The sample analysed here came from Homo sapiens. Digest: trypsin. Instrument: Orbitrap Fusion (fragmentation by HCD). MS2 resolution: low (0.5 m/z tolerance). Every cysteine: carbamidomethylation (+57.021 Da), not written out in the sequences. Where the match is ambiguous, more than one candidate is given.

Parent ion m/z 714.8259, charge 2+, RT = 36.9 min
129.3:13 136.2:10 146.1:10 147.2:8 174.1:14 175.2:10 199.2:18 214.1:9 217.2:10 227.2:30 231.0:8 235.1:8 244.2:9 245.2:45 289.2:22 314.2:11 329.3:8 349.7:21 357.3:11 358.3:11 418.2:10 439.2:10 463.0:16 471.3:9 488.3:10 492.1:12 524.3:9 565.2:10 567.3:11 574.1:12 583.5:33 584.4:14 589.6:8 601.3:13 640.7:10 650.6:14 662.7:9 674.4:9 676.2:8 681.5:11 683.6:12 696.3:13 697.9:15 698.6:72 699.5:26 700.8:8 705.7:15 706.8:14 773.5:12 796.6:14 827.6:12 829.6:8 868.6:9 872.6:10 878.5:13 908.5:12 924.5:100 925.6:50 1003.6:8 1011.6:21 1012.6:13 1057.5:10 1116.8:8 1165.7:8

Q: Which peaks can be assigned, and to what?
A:
y4+ 488.3
y5+ 601.3
y6+ 698.6
y7+ 827.6
y8+ 924.5
y8++ 463.0
y9+ 1011.6
b1+ 174.1
b2+ 289.2
b3+ 418.2
y2-H2O+ 214.1
y4-NH3+ 471.3
y5-H2O+ 583.5
y6-NH3+ 681.5
a1+ 146.1
y5-H2O+ M+1 584.4
y6+ M+1 699.5
y8+ M+1 925.6
y9+ M+1 1012.6

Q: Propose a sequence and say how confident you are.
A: (ac)-MDESPEPLQQGR
Posterior probability: 0.99

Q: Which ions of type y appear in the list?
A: y4, y5, y6, y7, y8 and y9.

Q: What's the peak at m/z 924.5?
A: Ion y8+ is the peak at m/z 924.5: the last 8 residues (PEPLQQGR), charge 1+.